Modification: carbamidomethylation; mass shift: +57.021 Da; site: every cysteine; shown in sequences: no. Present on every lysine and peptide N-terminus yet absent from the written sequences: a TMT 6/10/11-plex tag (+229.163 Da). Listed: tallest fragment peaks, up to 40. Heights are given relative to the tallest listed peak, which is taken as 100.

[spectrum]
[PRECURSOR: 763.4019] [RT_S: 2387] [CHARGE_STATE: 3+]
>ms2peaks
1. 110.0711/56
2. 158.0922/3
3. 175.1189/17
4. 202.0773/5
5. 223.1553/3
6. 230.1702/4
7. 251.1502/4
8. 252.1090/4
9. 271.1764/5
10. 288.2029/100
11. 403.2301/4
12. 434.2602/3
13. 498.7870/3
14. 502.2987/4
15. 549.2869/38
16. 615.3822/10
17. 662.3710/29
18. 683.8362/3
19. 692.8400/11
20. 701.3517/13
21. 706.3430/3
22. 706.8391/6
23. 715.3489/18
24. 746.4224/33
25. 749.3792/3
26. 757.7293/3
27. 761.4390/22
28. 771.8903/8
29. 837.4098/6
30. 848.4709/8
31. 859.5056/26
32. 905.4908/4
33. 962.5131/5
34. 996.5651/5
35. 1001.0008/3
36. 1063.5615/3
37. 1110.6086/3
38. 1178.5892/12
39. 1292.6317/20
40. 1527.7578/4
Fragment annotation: [(175.1189, "y1 +R"), (288.2029, "y2 +L"), (403.2301, "y3 +D"), (502.2987, "y4 +V"), (615.3822, "y5 +L"), (746.4224, "y6 +M"), (859.5056, "y7 +L"), (996.5651, "y8 +H"), (498.7870, "y8(2+)"), (1110.6086, "y9 +N"), (1527.7578, "y14"), (434.2602, "b2 +GF"), (549.2869, "b3 +D"), (662.3710, "b4 +I"), (761.4390, "b5 +V"), (848.4709, "b6 +S"), (905.4908, "b7 +G"), (962.5131, "b8 +G"), (1063.5615, "b9 +T"), (1178.5892, "b10 +D"), (1292.6317, "b11 +N"), (715.3489, "b12(2+) +H"), (771.8903, "b13(2+) +L"), (837.4098, "b14(2+) +M"), (1001.0008, "b17(2+) +LVD"), (158.0922, "y1-NH3"), (271.1764, "y2-NH3"), (683.8362, "y12-NH3(2+)"), (706.3430, "b12-H2O(2+)"), (706.8391, "b12-NH3(2+)"), (757.7293, "p-NH3(3+)"), (223.1553, "internal HL-CO"), (251.1502, "internal HL"), (252.1090, "internal NH"), (110.0711, "H immonium"), (230.1702, "cleaved tag")]
Best hit: GFDIVSGGTDNHLMLVDLR - near certain
Chemical formula: C97[13C]4H163N26[15N]O31S
Calculated mass: 2287.1834 Da
Share of listed intensity explained: 94%
Backbone bonds with an ion: 17 of 18
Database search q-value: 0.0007
Precursor neutral mass: 2287.184 Da
Stretches of unproven order: G1-F2

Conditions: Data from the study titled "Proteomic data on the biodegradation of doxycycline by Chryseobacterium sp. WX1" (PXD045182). Sample source (organism): Chryseobacterium sp. P567. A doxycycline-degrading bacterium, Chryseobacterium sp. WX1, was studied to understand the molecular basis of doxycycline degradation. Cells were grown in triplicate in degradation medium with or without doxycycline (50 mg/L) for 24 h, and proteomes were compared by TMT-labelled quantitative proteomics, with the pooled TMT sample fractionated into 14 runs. Recorded for this sample: strain: WX1; material: cells; time: 24 h; medium: doxycycline degradation medium. Digested with trypsin. Spectra were recorded on Orbitrap Exploris 480 using HCD fragmentation.